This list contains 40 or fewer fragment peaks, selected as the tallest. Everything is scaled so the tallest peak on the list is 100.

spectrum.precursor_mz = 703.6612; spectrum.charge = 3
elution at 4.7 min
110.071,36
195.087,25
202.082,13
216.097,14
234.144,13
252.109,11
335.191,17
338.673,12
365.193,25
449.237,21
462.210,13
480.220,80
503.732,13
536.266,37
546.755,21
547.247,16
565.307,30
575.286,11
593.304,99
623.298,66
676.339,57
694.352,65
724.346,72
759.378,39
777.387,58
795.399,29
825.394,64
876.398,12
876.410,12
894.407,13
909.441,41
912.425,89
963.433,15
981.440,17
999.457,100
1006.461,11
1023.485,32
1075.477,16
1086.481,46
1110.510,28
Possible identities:
1) HGGLDLTTNNSSSTTSSNTSK: near certain, 99%
Elemental formula: C82H137N27O38
Calculated mass: 2107.9618 Da
Share of listed intensity explained: 92%
Backbone bonds with an ion: 18 of 20
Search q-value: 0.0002
Fragment assignments: 110.071 -> imm. H | 195.087 -> b2 | 202.082 -> internal NS | 216.097 -> internal TN | 234.144 -> y2 | 252.109 -> b3 | 335.191 -> y3 | 338.673 -> b7-H2O^2+ | 365.193 -> b4 | 449.237 -> y4 | 462.210 -> b5-H2O | 480.220 -> b5 | 503.732 -> b10-NH3^2+ | 536.266 -> y5 | 546.755 -> b11-H2O^2+ | 547.247 -> b11-NH3^2+ | 565.307 -> a6 | 593.304 -> b6 | 623.298 -> y6 | 676.339 -> b7-H2O | 694.352 -> b7 | 724.346 -> y7 | 777.387 -> b8-H2O | 795.399 -> b8 | 825.394 -> y8 | 894.407 -> y9-H2O | 909.441 -> b9 | 912.425 -> y9 | 981.440 -> y10-H2O | 999.457 -> y10 | 1006.461 -> b10-NH3 | 1023.485 -> b10 | 1086.481 -> y11 | 1110.510 -> b11

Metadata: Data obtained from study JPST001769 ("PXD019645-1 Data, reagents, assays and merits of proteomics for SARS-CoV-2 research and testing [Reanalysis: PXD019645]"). The protein sample was treated with trypsin for digestion. Acquisition was done on Orbitrap Fusion Lumos.